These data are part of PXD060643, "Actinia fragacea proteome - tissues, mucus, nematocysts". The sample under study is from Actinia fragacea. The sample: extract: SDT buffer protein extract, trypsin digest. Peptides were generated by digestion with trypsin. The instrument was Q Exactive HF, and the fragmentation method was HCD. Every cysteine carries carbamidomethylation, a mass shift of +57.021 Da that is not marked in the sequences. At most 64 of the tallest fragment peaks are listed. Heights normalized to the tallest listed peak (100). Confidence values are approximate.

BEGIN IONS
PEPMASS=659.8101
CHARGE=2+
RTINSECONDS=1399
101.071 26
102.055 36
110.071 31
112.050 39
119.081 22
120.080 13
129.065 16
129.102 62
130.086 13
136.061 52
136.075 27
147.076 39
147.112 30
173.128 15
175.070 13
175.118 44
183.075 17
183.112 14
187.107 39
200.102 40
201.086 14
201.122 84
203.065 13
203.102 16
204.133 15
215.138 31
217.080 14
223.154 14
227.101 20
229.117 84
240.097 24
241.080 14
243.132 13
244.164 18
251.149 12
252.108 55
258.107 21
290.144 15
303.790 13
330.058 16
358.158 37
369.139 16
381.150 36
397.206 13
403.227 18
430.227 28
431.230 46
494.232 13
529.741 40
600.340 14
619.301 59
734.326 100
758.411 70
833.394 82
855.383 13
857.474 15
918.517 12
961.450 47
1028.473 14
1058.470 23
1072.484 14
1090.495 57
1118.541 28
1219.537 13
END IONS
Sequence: VEEQVDSEIDR
Assignment confidence: secure, 99%
PTMs: none; Chemical formula: C53H87N15O24; Calculated monoisotopic mass: 1317.6048 Da; Backbone bonds with an ion: 9 of 10; Measured neutral mass: 1317.606 Da; Residues the ladder does not order: S7-E8
Ions assigned: {"101.071": "imm(Q)", "102.055": "imm(E)", "175.118": "y1", "201.122": "a2", "229.117": "b2", "290.144": "y2", "358.158": "b3", "403.227": "y3", "619.301": "y5", "734.326": "y6", "833.394": "y7", "961.450": "y8", "1072.484": "y9-H2O", "1090.495": "y9", "1219.537": "y10"}